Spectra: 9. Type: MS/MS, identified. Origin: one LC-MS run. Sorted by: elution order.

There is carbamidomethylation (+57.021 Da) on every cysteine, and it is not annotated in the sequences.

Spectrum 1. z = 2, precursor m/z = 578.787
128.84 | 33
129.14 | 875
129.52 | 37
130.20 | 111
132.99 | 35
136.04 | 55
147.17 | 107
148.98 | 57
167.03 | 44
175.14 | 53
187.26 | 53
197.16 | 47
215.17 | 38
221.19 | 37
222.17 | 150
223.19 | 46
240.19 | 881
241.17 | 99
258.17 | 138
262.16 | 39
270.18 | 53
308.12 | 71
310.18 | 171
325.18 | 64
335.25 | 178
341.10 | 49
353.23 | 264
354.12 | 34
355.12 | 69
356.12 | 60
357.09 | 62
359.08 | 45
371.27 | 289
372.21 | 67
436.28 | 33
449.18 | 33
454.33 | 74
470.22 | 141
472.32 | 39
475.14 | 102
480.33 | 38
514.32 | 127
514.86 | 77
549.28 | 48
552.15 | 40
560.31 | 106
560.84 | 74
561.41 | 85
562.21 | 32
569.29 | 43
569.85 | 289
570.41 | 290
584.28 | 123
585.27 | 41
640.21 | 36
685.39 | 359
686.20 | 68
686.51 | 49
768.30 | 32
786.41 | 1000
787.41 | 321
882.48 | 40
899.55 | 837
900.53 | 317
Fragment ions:
ion	m/z
y1-18	129.14
Y immonium	136.04
y1	147.17
b2-18	240.19
b2	258.17
y2	310.18
b3-18	353.23
b3-18 M+1	354.12
b3	371.27
b3 M+1	372.21
b4-18	454.33
y3	470.22
b4	472.32
y8^2+	514.32
p-18^2+	569.85
y4	584.28
y4 M+1	585.27
y5	685.39
y5 M+1	686.20
y6-18	768.30
y6	786.41
y6 M+1	787.41
y7-17	882.48
y7	899.55
y7 M+1	900.53
Likeliest peptide: EKITTNCYK, 99%
Order taken from the database: none

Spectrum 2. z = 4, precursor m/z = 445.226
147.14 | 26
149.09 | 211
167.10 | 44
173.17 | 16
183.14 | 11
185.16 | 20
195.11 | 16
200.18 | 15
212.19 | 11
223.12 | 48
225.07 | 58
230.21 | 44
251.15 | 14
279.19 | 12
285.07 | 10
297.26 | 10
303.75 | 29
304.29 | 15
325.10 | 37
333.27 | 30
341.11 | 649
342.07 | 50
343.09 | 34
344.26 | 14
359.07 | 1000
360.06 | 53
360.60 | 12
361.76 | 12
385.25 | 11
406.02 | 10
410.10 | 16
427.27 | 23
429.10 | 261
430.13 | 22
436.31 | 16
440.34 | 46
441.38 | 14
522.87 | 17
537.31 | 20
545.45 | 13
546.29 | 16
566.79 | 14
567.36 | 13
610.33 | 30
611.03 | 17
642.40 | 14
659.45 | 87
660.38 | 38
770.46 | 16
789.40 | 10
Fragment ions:
ion	m/z
y3-18	325.10
y6^2+	341.11
b8-18^2+	359.07
b5-18	427.27
y4	440.34
y4 M+1	441.38
Likeliest peptide: AQSGTDSSPEHKIPAPR, 99%
Order taken from the database: A1-H11, K12-I13, P14-R17

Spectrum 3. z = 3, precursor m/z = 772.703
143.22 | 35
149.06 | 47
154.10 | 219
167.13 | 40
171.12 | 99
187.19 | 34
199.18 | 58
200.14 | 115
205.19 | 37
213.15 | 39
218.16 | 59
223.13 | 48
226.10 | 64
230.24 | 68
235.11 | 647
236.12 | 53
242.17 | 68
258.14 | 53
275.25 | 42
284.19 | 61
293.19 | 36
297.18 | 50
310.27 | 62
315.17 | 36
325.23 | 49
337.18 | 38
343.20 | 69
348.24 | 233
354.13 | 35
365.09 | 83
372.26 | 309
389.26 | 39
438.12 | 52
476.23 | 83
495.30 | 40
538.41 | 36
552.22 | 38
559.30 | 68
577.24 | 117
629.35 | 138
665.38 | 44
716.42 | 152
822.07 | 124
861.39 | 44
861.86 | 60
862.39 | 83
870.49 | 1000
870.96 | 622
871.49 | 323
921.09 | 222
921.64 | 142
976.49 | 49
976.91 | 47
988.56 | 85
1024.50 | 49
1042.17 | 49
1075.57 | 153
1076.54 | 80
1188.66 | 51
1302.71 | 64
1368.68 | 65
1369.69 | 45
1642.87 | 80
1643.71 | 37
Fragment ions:
ion	m/z
b2	235.11
y2-17	258.14
y2	275.25
y5^2+	315.17
b3	348.24
y3	372.26
b4	476.23
y10^2+	538.41
b5-18	559.30
b5	577.24
y5	629.35
y6	716.42
y15^2+	822.07
y16^2+	870.49
y17^2+	921.09
y9	988.56
y10	1075.57
y10 M+1	1076.54
y11	1188.66
y12	1302.71
b13-17	1368.68
b13-17 M+1	1369.69
y15	1642.87
y15 M+1	1643.71
Likeliest peptide: SM[+15.9949]LQTPPDQNLSGSKSPCPQK, 99%
Order taken from the database: S1-M2, P7-Q9, G13-K15, P17-C18, Q20-K21

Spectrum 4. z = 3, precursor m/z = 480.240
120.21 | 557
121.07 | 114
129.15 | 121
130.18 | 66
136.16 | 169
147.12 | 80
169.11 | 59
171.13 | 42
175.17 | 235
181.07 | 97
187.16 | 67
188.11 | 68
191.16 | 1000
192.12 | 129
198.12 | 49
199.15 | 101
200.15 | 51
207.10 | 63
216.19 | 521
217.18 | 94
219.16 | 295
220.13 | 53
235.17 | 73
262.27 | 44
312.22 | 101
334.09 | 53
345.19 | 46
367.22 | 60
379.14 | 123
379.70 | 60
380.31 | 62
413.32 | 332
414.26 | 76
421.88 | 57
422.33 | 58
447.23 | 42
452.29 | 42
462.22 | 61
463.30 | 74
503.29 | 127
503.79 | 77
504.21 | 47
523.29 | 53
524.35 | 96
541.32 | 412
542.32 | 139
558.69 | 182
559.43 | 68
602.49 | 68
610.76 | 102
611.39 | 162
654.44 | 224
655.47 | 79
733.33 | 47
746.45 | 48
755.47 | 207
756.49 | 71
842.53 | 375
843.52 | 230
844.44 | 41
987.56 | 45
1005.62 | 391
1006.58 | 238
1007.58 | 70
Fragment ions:
ion	m/z
F immonium	120.21
Y immonium	136.16
y1	175.17
a2	191.16
b2	219.16
y2	312.22
y3	413.32
y3 M+1	414.26
y7^2+	421.88
y8^2+	503.29
y4-18	523.29
y4-17	524.35
y4	541.32
y4 M+1	542.32
y10^2+	610.76
y5	654.44
y5 M+1	655.47
y6	755.47
y6 M+1	756.49
y7	842.53
y7 M+1	843.52
y8-18	987.56
y8	1005.62
y8 M+1	1006.58
Likeliest peptide: AFSQYSTLQTHR, 99%
Order taken from the database: A1-F2, S3-Q4

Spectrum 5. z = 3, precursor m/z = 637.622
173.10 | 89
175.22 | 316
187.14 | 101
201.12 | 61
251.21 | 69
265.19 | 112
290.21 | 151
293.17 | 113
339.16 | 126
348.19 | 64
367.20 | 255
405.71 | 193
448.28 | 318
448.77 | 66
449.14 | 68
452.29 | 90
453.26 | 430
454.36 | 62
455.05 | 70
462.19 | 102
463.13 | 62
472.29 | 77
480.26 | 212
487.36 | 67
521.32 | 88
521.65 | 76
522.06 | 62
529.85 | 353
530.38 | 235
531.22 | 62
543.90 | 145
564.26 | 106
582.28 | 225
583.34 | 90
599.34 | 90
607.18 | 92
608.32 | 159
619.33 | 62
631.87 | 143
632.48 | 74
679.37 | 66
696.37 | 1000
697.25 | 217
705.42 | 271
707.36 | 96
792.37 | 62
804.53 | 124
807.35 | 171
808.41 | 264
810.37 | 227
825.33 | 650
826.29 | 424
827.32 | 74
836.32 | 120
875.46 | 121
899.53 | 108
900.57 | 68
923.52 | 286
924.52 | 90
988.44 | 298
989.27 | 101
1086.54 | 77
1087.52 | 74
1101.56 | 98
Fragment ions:
ion	m/z
b2	173.10
y1	175.22
y2	290.21
a4	339.16
b7^2+	348.19
b4	367.20
b8^2+	405.71
a5	452.29
y3	453.26
y3 M+1	454.36
b9^2+ or b5-18	462.19
b5	480.26
b10^2+	543.90
y4-18	564.26
y4	582.28
y4 M+1	583.34
b11-18^2+ or y15^3+	599.34
b6 or b11^2+	608.32
p-18^3+	631.87
y5-17	679.37
y5	696.37
y5 M+1	697.25
y11-18^2+	707.36
b8-18	792.37
y6-18	807.35
y6-17	808.41
b8	810.37
y6	825.33
y6 M+1	826.29
b9	923.52
b9 M+1	924.52
y7	988.44
y7 M+1	989.27
b10	1086.54
y8	1101.56
Likeliest peptide: DGGHLKSDLYENEYDR, 99%
Order taken from the database: D1-G2, G3-H4, K6-S7

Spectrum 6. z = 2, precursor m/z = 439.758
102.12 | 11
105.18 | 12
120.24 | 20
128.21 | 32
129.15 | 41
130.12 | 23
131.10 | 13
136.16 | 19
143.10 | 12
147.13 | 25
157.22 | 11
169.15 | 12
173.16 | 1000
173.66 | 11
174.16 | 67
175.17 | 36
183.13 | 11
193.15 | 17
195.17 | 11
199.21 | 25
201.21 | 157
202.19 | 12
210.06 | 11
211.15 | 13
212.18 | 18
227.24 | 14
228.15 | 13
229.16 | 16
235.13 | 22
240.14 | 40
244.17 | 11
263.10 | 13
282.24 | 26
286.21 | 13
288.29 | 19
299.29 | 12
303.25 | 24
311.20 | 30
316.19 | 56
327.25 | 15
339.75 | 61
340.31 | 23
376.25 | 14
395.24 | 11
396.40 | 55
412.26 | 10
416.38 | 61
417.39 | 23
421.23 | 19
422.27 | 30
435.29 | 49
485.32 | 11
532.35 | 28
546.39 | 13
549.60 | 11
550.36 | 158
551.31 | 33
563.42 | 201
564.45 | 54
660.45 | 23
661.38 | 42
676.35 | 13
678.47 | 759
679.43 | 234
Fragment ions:
ion	m/z
y1-18	129.15
y1	147.13
a2	173.16
b2	201.21
y4^2+	282.24
y2	303.25
b3	316.19
y5^2+	339.75
y6^2+	396.40
y3	416.38
y3 M+1	417.39
a4	435.29
y4	563.42
y4 M+1	564.45
y5-18	660.45
y5-17	661.38
y5	678.47
y5 M+1	679.43
Likeliest peptide: SIDFLRK, 99%
Order taken from the database: none

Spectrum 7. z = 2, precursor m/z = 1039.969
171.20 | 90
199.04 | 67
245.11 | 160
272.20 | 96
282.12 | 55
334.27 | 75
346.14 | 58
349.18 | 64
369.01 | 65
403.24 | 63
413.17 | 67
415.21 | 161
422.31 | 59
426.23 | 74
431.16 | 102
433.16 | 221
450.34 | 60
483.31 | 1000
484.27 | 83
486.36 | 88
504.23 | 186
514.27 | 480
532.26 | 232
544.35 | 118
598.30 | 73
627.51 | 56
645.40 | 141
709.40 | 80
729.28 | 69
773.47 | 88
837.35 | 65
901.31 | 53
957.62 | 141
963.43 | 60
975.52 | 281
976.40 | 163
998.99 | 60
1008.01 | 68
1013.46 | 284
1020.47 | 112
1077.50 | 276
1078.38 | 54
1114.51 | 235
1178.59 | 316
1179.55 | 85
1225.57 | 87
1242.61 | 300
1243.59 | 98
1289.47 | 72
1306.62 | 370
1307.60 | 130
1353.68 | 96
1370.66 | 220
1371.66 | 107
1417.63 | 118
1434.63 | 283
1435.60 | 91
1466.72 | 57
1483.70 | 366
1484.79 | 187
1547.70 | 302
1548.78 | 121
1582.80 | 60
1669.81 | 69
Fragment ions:
ion	m/z
a2	171.20
b2	199.04
y2	272.20
b3	346.14
b4-18	415.21
y4	426.23
b4	433.16
y5	483.31
y5 M+1	484.27
a5	504.23
b5-18	514.27
b5	532.26
y6	598.30
b6-18	627.51
b6	645.40
y7	729.28
b7	773.47
y9	963.43
y10	1020.47
y11	1077.50
y11 M+1	1078.38
y12	1178.59
y12 M+1	1179.55
y13-17	1289.47
y13	1306.62
y13 M+1	1307.60
y14-17	1417.63
y14	1434.63
y14 M+1	1435.60
y15	1547.70
y15 M+1	1548.78
Likeliest peptide: TPM[+15.9949]SVLQQTGGSM[+15.9949]MDGPGPR, 90%; else TPM[+15.9949]SVLQQTGGSMM[+15.9949]DGPGPR, 10%
Order taken from the database: T1-P2, S12-M13, P17-G18, P19-R20

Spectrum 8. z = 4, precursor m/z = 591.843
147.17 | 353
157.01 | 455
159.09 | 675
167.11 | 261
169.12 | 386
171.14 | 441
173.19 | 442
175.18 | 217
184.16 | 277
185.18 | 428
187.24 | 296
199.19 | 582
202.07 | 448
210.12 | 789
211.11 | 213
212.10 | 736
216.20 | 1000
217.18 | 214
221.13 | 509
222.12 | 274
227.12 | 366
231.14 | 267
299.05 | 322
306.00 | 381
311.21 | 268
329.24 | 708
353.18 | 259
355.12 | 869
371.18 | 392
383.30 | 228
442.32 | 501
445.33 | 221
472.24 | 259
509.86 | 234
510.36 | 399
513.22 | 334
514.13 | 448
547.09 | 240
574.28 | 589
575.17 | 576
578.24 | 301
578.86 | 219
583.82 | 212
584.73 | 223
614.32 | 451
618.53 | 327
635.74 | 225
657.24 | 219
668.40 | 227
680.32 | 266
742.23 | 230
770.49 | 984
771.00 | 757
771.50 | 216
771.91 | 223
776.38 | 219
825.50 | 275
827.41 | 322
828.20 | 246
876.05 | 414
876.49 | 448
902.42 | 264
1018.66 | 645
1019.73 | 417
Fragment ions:
ion	m/z
y1	175.18
b2	216.20
b3-18	311.21
b3	329.24
b4	442.32
y4	472.24
y10^2+	509.86
y15^3+	514.13
y11^2+	578.24
y17^3+	584.73
b6	614.32
y6	680.32
y15^2+	770.49
b8	825.50
y16^2+	827.41
y17^2+	876.05
y10	1018.66
y10 M+1	1019.73
Likeliest peptide: SKLIATPNPTSVHPALGAHLIAR, 99%
Order taken from the database: S1-K2, A5-T6, P9-V12, P14-G17, A18-H19, L20-A22

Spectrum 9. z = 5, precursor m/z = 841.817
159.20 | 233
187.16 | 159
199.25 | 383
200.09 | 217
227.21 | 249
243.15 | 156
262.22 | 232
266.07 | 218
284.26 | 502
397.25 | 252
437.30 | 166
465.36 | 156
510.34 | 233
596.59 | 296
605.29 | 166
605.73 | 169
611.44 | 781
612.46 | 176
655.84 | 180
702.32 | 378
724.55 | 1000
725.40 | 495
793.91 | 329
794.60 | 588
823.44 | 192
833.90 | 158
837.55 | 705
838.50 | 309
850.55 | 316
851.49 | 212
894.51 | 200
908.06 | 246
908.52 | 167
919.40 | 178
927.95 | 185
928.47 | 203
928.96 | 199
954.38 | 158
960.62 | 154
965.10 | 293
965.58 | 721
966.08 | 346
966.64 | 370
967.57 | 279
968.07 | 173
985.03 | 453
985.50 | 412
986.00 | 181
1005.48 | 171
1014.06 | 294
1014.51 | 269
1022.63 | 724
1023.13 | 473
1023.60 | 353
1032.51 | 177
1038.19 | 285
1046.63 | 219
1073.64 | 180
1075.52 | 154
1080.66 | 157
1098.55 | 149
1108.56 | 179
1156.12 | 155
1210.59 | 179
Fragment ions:
ion	m/z
y3^2+	199.25
y2	284.26
y3	397.25
y4	510.34
y5	611.44
y5 M+1	612.46
b11^2+	655.84
b6	702.32
y6	724.55
y6 M+1	725.40
y7	837.55
y7 M+1	838.50
b16^2+	927.95
y25^3+	966.08
y8	966.64
y8 M+1	967.57
b17^2+	985.03
b26^3+	1014.51
b27^3+	1038.19
Likeliest peptide: TSDNFHPVFQHLDSTQNPENKPTEEFAQEIITLIHK, 90%
Order taken from the database: T1-H6, P7-H11, L12-Q16, P18-F26, H35-K36

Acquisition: The origin of the sample is Mus musculus. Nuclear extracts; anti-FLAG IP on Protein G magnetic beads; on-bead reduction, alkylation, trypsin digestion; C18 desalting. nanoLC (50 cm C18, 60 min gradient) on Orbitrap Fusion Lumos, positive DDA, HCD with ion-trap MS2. Sample details: strain: embryonic stem cells; material: nuclear extract; genotype: FLAG-BMAL1 expressing; treatment: anti-FLAG immunoprecipitation; extract: anti-FLAG pull-down, on-bead tryptic digest. The proteins had been digested by trypsin. Ion dissociation was performed by HCD. MS2 resolution: low (0.5 m/z tolerance).